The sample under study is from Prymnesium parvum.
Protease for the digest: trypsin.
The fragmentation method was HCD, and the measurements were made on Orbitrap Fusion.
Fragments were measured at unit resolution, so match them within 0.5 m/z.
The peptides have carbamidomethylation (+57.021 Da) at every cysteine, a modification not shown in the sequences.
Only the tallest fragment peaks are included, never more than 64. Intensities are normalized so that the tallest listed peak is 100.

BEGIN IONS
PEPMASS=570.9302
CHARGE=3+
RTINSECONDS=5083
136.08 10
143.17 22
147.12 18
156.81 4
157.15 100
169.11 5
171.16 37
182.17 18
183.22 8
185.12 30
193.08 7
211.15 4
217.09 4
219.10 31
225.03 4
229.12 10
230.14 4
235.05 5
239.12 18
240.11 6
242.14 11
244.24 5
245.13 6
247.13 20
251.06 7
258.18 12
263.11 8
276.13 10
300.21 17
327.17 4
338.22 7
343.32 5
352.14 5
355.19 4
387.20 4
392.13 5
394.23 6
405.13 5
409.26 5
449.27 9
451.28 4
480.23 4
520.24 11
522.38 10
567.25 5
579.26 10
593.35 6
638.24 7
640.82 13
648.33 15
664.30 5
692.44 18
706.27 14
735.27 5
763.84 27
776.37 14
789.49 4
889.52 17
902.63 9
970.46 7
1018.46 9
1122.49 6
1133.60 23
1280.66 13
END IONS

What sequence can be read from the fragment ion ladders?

The precursor has m/z 570.9302 and charge 3+, which gives a neutral mass of 1709.769 Da.

Starting from water plus a proton (19.018), the y series reads from the C-terminus:
y1 147.12: +128.10 = K/Q
y2 276.13: +129.01 = E
y3 405.13: +129.00 = E
y4 520.24: +115.11 = D
y5 648.33: +128.09 = K/Q
y6 776.37: +128.04 = K/Q
y7 889.52: +113.15 = L/I
y8 1018.46: +128.94 = E
y9 1133.60: +115.14 = D
y10 1280.66: +147.06 = F
Whole peptide (MH+) minus the last y ion: 430.12 = an unread stretch

b ions, from the N-terminus, starting at a proton (1.007):
b2 185.12: +184.11 = a mass that would fit A + L/I, or P + S
b3 300.21: +115.09 = D

The complement of y 1280.66 lies 130.91 from b 300.21: M

Partial sequence: <gap 184.11>DMFDEL(K/Q)(K/Q)DEE(K/Q). L = Leu or Ile.

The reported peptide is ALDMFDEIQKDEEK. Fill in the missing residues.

AL weighs 184.121, for the gap of 184.11.
Its calculated mass is 1709.782 Da, and the precursor gives 1709.769.

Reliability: 99%
Marked peaks: 157.15 is a2; 185.12 is b2; 763.84 is y12 2+; 1133.60 is y9; 147.12 is y1; 889.52 is y7; 300.21 is b3; 648.33 is y5; 706.27 is y11 2+; 776.37 is y6; 640.82 is y10 2+; 1280.66 is y10; 258.18 is y2-H2O; 520.24 is y4; 276.13 is y2; 1018.46 is y8; 405.13 is y3; 567.25 is y9 2+; 387.20 is y3-H2O